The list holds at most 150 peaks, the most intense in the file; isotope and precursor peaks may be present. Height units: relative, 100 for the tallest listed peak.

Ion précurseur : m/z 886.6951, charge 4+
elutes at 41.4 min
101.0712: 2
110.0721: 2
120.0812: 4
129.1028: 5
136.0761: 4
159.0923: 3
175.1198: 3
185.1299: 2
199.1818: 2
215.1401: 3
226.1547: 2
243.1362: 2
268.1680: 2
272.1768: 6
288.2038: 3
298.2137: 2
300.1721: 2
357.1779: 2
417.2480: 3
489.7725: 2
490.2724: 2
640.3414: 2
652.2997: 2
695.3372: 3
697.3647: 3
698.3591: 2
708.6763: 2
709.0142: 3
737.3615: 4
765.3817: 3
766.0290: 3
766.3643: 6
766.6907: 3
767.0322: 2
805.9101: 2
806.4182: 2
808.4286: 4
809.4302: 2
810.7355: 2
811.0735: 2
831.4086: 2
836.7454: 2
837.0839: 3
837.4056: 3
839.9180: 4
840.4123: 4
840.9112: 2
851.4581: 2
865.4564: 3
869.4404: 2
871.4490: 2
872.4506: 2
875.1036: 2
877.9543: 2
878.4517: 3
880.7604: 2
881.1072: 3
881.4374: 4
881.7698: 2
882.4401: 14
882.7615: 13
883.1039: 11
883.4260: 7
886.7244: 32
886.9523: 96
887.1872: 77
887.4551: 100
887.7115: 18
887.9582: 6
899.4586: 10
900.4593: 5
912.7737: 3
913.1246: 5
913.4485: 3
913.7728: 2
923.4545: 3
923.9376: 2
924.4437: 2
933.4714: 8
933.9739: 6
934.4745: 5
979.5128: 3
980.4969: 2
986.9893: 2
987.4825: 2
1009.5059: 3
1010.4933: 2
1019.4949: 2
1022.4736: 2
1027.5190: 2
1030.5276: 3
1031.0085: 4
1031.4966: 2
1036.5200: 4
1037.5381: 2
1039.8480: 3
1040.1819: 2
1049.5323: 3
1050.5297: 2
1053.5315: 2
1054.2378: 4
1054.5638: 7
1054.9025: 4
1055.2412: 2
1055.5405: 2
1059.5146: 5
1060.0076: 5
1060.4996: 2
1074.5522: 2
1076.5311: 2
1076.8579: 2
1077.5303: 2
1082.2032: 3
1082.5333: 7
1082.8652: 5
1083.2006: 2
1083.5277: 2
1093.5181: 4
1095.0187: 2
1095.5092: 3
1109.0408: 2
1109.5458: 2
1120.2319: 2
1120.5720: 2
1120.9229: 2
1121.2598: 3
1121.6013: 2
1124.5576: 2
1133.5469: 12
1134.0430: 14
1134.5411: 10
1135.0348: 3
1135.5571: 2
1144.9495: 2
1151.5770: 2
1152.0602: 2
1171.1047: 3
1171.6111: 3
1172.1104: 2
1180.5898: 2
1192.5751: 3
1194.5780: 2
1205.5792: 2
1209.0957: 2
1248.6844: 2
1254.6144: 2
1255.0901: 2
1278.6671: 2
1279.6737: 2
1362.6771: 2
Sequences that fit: {"WLQWREPGPKPMGDSRSDGDIVLDLYDEIR": "99%"}
PTMs: none
Molecular formula: C157H239N43O49S
Precursor error: +7.3 ppm
Explained intensity: 25%
Backbone bonds with an ion: 16 of 29
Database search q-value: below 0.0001
From protein: Formate dehydrogenase, alpha subunit, selenocysteine-containing (fdnG-2, Q728X0)
Taxon: Nitratidesulfovibrio vulgaris
Precursor neutral mass: 3542.751 Da
Marked peaks: 101.0712 is imm. Q; 136.0761 is imm. Y; 159.0923 is imm. W; 175.1198 is y1; 272.1768 is a2; 288.2038 is y2; 300.1721 is b2; 417.2480 is y3; 695.3372 is y5; 708.6763 is b18(3+); 709.0142 is b18(3+) M+1; 766.0290 is b20(3+); 766.3643 is b20(3+) M+1; 808.4286 is y6; 809.4302 is y6 M+1; 831.4086 is b14-NH3(2+); 836.7454 is b22(3+); 837.0839 is b22(3+) M+1; 839.9180 is b14(2+); 840.4123 is b14(2+) M+1; 840.9112 is b14(2+) M+2; 882.4401 is y24(3+); 883.4260 is b15(2+); 899.4586 is b6; 900.4593 is b6 M+1; 912.7737 is b24(3+); 923.4545 is y7; 933.4714 is y16(2+); 933.9739 is y16(2+) M+1; 934.4745 is y16(2+) M+2; 1010.4933 is y18-H2O(2+); 1019.4949 is y18(2+); 1053.5315 is b8; 1082.2032 is y28(3+); 1082.5333 is y28(3+) M+1; 1082.8652 is y28(3+) M+2; 1083.2006 is y28(3+) M+3; 1133.5469 is y20(2+); 1134.0430 is y20(2+) M+1; 1134.5411 is y20(2+) M+2; 1135.0348 is y20(2+) M+3; 1248.6844 is y10; 1254.6144 is b22(2+); 1278.6671 is b10; 1279.6737 is b10 M+1

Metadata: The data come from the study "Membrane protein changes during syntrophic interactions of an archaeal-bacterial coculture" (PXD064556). The study's record names Nitratidesulfovibrio vulgaris str. Hildenborough and Methanococcus maripaludis S2. Conditions of this sample: material: whole cells; medium: CCMA medium, anaerobic, 37 °C; time: stationary phase. The protein sample was treated with trypsin for digestion. Recorded with HCD fragmentation (instrument: Orbitrap Exploris 480).